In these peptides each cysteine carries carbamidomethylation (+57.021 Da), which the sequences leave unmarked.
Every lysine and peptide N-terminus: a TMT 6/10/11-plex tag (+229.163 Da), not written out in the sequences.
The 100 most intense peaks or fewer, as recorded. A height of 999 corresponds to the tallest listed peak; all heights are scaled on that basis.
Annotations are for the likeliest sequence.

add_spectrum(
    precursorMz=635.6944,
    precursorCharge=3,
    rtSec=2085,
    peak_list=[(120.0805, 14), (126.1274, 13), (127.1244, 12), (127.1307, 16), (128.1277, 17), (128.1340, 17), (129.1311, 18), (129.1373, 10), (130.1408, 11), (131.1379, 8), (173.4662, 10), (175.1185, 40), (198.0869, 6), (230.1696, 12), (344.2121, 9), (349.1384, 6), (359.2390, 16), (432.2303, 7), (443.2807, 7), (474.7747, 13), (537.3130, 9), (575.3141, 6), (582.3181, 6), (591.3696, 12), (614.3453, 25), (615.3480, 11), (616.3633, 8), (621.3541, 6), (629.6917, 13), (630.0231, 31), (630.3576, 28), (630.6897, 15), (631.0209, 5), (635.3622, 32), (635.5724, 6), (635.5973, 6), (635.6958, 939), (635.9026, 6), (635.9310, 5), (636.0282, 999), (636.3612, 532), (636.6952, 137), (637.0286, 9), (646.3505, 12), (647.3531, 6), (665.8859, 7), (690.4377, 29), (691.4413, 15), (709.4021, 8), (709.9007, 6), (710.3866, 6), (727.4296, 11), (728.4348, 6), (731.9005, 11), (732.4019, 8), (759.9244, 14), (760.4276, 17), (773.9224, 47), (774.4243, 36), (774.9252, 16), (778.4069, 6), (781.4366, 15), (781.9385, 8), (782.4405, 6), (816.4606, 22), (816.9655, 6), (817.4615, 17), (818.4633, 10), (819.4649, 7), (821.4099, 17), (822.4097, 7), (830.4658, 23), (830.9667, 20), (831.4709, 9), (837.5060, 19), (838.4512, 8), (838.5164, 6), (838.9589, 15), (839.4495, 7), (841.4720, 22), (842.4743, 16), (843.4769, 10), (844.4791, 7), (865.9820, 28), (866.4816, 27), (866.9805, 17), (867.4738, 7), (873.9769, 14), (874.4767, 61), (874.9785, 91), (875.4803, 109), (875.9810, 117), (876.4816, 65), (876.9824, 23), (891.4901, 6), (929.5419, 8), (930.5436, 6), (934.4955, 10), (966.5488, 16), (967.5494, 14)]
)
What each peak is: none made
Sequences that fit: unknown
Precursor neutral mass: 1904.061 Da

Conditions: The sample is from Thermochaetoides thermophila. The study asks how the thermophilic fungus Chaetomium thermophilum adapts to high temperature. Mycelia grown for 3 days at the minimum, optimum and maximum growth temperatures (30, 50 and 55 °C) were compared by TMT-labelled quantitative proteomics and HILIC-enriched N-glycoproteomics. Enzyme: trypsin. Recorded with HCD fragmentation (instrument: Q Exactive Plus).